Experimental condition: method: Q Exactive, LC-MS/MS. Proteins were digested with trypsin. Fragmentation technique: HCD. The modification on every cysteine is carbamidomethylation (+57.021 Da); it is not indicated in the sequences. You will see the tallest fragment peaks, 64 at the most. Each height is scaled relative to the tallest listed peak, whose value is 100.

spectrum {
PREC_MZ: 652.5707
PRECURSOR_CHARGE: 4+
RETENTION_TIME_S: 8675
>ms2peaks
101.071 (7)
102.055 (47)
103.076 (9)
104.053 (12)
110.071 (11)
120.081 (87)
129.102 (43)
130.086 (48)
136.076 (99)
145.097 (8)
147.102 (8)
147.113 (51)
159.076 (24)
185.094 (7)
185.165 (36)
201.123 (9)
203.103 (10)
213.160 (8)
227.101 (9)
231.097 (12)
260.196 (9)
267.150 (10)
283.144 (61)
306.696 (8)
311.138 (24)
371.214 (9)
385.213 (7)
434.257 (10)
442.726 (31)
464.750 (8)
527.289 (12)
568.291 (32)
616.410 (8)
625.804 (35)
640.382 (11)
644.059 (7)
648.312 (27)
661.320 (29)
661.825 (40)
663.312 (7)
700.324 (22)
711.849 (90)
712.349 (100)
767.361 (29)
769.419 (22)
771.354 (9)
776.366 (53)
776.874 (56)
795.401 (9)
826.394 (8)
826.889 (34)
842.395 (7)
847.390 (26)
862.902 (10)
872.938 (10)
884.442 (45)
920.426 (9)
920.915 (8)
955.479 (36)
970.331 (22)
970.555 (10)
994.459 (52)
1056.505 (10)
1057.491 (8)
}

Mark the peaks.
147.11	y1 +K
260.20	y2 +L
434.26	y4 +SS
568.29	y10++
625.80	y11++ +D
661.32	y12++ +A
711.85	y13++ +T
776.37	y14++ +E
826.89	y15++ +T
527.29	b4
640.38	b5 +L
769.42	b6 +E
385.21	b6++
884.44	b7 +D
442.73	b7++
955.48	b8 +A
129.10	y1-H2O
130.09	y1-NH3
767.36	y14-H2O++
648.31	prec-NH3++++
101.07	Imm-Q
102.06	Imm-E
104.05	Imm-M
661.83	y12++ isotope
712.35	y13++ isotope
776.87	y14++ isotope

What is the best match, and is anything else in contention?
LQRELEDATETADAMN[Deamidated]REVSSLK (99%)

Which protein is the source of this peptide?
Myosin-9 (MYH9, P35579), residues 1896 to 1918.

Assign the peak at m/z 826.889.
m/z 826.889 is y15++: the last 15 residues (TETADAMNREVSSLK), charge 2+.

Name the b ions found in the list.
b4, b5, b6, b7 and b8.